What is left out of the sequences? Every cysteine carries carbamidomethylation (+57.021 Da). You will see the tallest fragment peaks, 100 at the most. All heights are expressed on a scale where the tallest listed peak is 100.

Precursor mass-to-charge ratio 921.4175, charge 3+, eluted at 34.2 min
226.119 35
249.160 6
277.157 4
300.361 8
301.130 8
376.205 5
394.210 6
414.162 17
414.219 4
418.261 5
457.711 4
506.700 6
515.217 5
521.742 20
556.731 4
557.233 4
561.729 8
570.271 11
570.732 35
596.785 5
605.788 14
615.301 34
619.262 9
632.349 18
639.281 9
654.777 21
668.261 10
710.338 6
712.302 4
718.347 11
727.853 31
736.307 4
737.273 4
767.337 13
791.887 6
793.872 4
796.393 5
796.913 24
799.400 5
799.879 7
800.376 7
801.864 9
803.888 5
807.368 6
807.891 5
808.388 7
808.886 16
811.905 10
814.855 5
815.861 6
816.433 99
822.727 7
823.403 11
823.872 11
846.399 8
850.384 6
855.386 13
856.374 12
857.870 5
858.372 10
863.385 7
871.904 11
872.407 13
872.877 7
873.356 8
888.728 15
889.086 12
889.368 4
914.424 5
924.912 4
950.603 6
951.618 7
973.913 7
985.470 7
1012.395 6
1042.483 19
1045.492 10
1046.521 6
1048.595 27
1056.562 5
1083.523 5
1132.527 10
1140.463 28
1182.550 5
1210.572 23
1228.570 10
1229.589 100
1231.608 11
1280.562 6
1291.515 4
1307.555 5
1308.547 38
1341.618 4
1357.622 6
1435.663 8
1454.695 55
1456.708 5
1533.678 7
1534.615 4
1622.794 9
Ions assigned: y5+ = 632.349; y7+ = 816.433; y10+ = 1045.492; y11+ = 1132.527; y12+ = 1229.589; y12++ = 615.301; y13+ = 1357.622; y14+ = 1454.695; y14++ = 727.853; y16+ = 1622.794; y16++ = 811.905; b6+ = 668.261; b9+ = 1012.395; b9++ = 506.700; b10+ = 1140.463; b10++ = 570.732; b11++ = 619.262; b12+ = 1308.547; b12++ = 654.777; b14+ = 1533.678; b14++ = 767.337; b15++ = 815.861; b19++ = 973.913; y7-NH3+ = 799.400; b4-H3PO4+ = 376.205; b7-H2O+ = 737.273; b9-H3PO4+ = 914.424; b9-H3PO4++ = 457.711; b10-H3PO4+ = 1042.483; b10-H3PO4++ = 521.742; b10-H2O++ = 561.729; b11-H3PO4++ = 570.271; b12-H3PO4+ = 1210.572; b12-NH3+ = 1291.515; b12-H3PO4++ = 605.788; b14-H3PO4+ = 1435.663; b14-H3PO4++ = 718.347; b16-H2O++ = 850.384; b19-H3PO4++ = 924.912; int(QP) = 226.119; int(QPAP) = 394.210; int(PSGGD) = 414.162
ID: SR(+6)GS(ph)GHSQEQPAPQPSGGDPSPPQER(+6), 70%; or SR(+6)GSGHS(ph)QEQPAPQPSGGDPSPPQER(+6), 10%; or S(ph)R(+6)GSGHSQEQPAPQPSGGDPSPPQER(+6), 10%
Same sequence; the site is what is uncertain.
Protein match: Caskin-2 (CASKIN2, Q8WXE0) | Observed mass: 2761.231 Da

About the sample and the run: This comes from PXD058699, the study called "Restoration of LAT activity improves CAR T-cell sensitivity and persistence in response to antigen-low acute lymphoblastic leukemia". Sample from Homo sapiens. Sample details: strain: Jurkat (CD22BBz CAR clone) co-incubated with NALM6; material: cells; time: 15 min co-incubation; extract: phosphopeptides (TiO2 and Fe-NTA enrichment); fraction: high pH fraction 11. Digestion was done with trypsin. Fragment spectra were generated by HCD and measured on Q Exactive HF-X.